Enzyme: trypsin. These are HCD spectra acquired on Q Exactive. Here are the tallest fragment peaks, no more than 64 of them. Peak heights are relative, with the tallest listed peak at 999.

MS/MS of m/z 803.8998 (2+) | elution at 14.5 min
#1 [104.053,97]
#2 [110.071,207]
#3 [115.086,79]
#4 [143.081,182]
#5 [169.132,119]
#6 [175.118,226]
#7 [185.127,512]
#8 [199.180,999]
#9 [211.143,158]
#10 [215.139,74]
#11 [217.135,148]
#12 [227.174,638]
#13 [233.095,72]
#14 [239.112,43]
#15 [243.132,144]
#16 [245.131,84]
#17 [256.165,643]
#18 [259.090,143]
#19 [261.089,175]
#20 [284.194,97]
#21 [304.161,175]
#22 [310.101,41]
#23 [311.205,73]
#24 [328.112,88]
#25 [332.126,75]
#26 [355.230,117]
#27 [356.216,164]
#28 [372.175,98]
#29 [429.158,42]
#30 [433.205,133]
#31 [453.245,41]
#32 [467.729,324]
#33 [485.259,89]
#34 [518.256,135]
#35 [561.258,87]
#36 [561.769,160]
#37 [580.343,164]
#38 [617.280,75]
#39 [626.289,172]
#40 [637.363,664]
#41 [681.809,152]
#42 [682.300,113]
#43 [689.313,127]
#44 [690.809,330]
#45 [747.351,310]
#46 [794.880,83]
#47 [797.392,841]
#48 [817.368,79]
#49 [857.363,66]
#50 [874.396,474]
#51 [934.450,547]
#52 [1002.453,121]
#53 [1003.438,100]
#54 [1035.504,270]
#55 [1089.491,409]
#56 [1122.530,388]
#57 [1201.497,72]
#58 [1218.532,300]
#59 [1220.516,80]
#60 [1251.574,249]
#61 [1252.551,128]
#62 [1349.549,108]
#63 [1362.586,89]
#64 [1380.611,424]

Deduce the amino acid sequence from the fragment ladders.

The precursor has m/z 803.8998 and charge 2+, which gives a neutral mass of 1605.785 Da.

y series read C-terminus first; origin at water plus a proton (19.018):
y1 185.127: +166.109 = R(+10.01)
y2 284.194: +99.067 = V
y3 355.230: +71.036 = A
y5 580.343: +225.113 = a gap that fits P + Q (order open)
y6 637.363: +57.020 = G
y7 797.392: +160.029 = C(+57.02)
y8 934.450: +137.058 = H
y9 1035.504: +101.054 = T
y10 1122.530: +87.026 = S
y11 1251.574: +129.044 = E
y12 1380.611: +129.037 = E
Gap between the last y ion and the whole peptide (MH+): 226.18 = possibly L/I + L/I

b ladder as read from the N-terminus, with a proton (1.007) as the base:
b2 227.174: +226.167 = possibly L/I + L/I
b3 356.216: +129.042 = E
b4 485.259: +129.043 = E
b ion 1252.551: +767.292 = a gap of unknown composition
From the final b ion to the full peptide (MH+, water subtracted): 336.23 = a gap of unknown composition

Putting the steps together: (226.167 Da)EESTHC[Carbamidomethyl]G(225.113 Da)AVR[Label:13C(6)15N(4)]. This is not a full sequence.

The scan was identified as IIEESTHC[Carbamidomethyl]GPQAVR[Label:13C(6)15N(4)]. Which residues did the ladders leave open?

- II: calculated 226.168, observed 226.167
- PQ: calculated 225.111, observed 225.113
The whole peptide comes to 1605.781 Da, against 1605.785 measured.

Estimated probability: 99%
Matched peaks:
* 110.071 = imm(H)
* 185.127 = y1
* 199.180 = a2
* 215.139 = int. IE-CO
* 227.174 = b2
* 239.112 = int. TH
* 243.132 = int. IE
* 259.090 = int. EE
* 284.194 = y2
* 355.230 = y3
* 356.216 = b3
* 372.175 = int. IEE
* 467.729 = y8^2+
* 485.259 = b4
* 518.256 = y9^2+
* 561.769 = y10^2+
* 580.343 = y5
* 617.280 = y11-H2O^2+
* 626.289 = y11^2+
* 637.363 = y6
* 681.809 = y12-H2O^2+
* 682.300 = y12-NH3^2+
* 690.809 = y12^2+
* 747.351 = y13^2+
* 797.392 = y7
* 934.450 = y8
* 1035.504 = y9
* 1122.530 = y10
* 1251.574 = y11
* 1252.551 = b11
* 1380.611 = y12